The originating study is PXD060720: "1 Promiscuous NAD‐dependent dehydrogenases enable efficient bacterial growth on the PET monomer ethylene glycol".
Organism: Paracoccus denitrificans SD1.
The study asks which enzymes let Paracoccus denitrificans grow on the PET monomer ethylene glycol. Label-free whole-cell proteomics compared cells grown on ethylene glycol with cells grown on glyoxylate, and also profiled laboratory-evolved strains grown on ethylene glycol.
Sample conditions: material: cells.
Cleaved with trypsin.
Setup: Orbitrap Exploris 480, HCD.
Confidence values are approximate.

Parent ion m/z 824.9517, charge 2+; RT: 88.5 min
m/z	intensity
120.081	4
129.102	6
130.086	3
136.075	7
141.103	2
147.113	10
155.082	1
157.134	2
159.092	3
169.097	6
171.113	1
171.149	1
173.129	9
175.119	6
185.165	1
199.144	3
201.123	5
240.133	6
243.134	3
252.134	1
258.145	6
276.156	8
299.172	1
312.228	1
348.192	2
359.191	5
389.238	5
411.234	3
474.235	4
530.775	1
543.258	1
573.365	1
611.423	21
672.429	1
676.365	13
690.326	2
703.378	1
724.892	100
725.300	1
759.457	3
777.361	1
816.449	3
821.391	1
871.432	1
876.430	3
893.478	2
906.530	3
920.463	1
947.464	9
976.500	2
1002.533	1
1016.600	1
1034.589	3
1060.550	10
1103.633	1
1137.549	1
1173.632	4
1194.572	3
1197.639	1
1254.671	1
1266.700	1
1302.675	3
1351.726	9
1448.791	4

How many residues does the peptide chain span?
It contains 15 residues.

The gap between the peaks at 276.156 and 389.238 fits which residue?
Between the peaks lies a gap of 113.082, matching leucine or isoleucine (L/I), for which the residue mass is 113.084.

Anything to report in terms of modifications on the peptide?
No, none to report.

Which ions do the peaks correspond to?
mz,ion
120.081,F immonium
129.102,y1-H2O
130.086,y1-NH3
136.075,Y immonium
147.113,y1
155.082,int. PG
171.113,int. VA
173.129,a2
201.123,b2
243.134,int. LE
252.134,int. PPG
258.145,y2-H2O
276.156,y2
389.238,y3
543.258,int. PPGYQ
573.365,y5
672.429,y6
676.365,y12 2+
690.326,int. PPGYQF
724.892,y13 2+
759.457,y7
906.530,y8
1034.589,y9
1254.671,y11
1351.726,y12
1448.791,y13

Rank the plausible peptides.
- SLPPGYQFSVALLEK (near certain, 99%)

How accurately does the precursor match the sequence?
Error in ppm: +1.0 (calculated m/z 824.9509).

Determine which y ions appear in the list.
y1, y2, y3, y5, y6, y7, y8, y9, y11, y12 and y13.

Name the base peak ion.
What appears at m/z 724.892 is y13 2+, namely the last 13 residues (PPGYQFSVALLEK), charge 2+.